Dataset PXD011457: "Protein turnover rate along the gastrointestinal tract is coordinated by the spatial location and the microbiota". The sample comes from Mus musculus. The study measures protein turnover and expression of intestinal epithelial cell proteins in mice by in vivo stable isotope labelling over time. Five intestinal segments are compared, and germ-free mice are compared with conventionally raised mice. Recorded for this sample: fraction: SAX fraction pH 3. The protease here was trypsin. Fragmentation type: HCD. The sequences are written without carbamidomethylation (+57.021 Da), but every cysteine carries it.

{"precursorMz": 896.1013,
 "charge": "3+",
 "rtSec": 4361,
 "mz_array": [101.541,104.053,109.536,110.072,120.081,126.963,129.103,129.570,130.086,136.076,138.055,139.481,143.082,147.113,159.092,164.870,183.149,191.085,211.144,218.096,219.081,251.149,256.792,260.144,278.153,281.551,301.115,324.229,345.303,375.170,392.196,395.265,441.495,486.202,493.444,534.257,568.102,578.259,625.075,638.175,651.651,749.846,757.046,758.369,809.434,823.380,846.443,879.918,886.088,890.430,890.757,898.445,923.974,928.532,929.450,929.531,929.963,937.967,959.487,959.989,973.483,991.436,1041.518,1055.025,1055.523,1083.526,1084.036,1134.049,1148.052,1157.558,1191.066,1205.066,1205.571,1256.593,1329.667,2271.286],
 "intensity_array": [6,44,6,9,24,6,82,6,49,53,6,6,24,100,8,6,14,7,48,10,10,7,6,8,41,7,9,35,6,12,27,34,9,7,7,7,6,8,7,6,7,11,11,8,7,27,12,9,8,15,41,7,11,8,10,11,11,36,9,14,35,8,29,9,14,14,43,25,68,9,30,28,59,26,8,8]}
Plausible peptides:
1) SMAENRHLQYERFIVAYGENMK [90%]
Formula: C117H180N34O35S2 | Intensity explained: 60% | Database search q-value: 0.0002 | Protein's organism: Mus musculus | Order not fixed by the main ion series: S1-M2, A3-Q9, Y10-R12, F13-V15
Peaks accounted for: 147.113 = y1; 278.153 = y2; 392.196 = y3; 578.259 = y5; 219.081 = b2; 534.257 = b9++; 758.369 = b12++; 937.967 = b15++; 973.483 = b16++; 1055.025 = b17++; 1083.526 = b18++; 1148.052 = b19++; 1205.066 = b20++; 129.103 = y1-H2O; 130.086 = y1-NH3; 260.144 = y2-H2O; 375.170 = y3-NH3; 749.846 = b12-NH3++; 823.380 = b13-NH3++; 879.918 = b14-NH3++; 929.450 = b15-NH3++; 191.085 = a2; 890.430 = parent-NH3+++; 251.149 = HL internal; 301.115 = GEN internal; 104.053 = Imm-M; 110.072 = Imm-H; 120.081 = Imm-F; 136.076 = Imm-Y; 890.757 = parent-NH3+++ isotope; 1055.523 = b17++ isotope; 1205.571 = b20++ isotope